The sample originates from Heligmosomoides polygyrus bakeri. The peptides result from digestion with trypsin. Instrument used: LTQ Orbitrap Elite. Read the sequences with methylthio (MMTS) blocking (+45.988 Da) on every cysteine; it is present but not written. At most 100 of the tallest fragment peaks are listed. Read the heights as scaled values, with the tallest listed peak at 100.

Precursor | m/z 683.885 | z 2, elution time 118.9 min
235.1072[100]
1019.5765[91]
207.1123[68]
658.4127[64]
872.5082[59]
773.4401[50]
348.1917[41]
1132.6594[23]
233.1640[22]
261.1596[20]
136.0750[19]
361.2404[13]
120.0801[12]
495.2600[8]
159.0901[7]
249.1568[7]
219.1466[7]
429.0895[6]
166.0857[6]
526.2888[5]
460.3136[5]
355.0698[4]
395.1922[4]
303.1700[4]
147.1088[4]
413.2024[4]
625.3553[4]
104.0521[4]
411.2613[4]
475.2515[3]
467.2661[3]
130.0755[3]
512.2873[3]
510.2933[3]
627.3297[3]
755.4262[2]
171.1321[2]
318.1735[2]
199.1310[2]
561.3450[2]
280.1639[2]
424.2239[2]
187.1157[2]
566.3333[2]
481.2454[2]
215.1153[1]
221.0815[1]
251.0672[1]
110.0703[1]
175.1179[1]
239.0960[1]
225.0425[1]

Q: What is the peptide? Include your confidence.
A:
  AYIFVDPTVLTK (confidence 0.99)

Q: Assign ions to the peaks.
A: b2 at 235.1072 | y9 at 1019.5765 | a2 at 207.1123 | y6 at 658.4127 | y8 at 872.5082 | y7 at 773.4401 | b3 at 348.1917 | y10 at 1132.6594 | int. IF-28 at 233.1640 | int. IF at 261.1596 | immonium Y at 136.0750 | y3 at 361.2404 | immonium F at 120.0801 | b4 at 495.2600 | y4 at 460.3136 | int. VDPT at 413.2024 | int. PTVL at 411.2613 | int. IFVD at 475.2515 | a4 at 467.2661 | y9^2 at 510.2933 | y7-18 at 755.4262 | int. YIF at 424.2239

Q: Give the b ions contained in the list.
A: b2, b3 and b4.

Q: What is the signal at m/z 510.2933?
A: The ion at m/z 510.2933 is y9^2, corresponding to the last 9 residues (FVDPTVLTK), charge 2+.